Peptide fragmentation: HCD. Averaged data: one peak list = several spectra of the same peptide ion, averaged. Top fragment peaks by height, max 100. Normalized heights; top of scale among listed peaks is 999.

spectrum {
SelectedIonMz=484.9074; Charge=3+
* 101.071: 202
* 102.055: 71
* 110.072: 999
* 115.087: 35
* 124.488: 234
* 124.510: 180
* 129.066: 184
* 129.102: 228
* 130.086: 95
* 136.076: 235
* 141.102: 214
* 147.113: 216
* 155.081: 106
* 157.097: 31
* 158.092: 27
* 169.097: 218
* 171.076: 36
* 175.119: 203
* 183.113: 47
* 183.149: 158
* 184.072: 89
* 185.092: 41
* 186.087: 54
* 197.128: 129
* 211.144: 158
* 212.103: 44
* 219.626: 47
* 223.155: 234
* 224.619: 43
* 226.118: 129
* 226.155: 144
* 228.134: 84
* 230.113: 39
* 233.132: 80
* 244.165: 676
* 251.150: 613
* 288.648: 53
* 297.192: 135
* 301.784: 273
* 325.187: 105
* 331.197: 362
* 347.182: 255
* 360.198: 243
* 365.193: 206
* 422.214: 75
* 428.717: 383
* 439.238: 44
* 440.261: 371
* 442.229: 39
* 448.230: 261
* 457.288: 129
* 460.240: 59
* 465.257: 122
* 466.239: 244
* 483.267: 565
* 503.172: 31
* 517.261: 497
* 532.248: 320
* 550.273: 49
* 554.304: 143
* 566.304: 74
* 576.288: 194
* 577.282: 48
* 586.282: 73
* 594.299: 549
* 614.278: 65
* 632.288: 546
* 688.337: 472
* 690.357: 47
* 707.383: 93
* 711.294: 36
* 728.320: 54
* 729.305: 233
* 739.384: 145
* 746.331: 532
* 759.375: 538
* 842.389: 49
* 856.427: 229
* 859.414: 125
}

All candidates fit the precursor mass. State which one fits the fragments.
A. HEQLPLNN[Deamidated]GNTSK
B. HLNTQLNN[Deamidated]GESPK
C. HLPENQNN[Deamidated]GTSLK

HLNTQLNN[Deamidated]GESPK, option B.

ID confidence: 0.99
Annotated peaks: imm. Q 101.07, imm. E 102.06, imm. H 110.07, y1-18 129.10, y1-17 130.09, y1 147.11, y3-18(2+) 157.10, SP internal 185.09, TQ-18 internal 212.10, a2 223.16, b4-18(2+) 224.62, y2-18 226.16, LN internal 228.13, TQ internal 230.11, y2 244.17, b2 251.15, b5-18(2+) 288.65, y3 331.20, b3-18 347.18, b3 365.19, y4-18 442.23, b4-18 448.23, y4 460.24, b4 466.24, y5 517.26, a5 566.30, b5-18 576.29, b5-18 iso1 577.28, b5 594.30, y6-18 614.28, y6 632.29, b6-17 690.36, b6 707.38, y7-18 728.32, y7-17 729.31, y7 746.33, y8-17 842.39, y8 859.41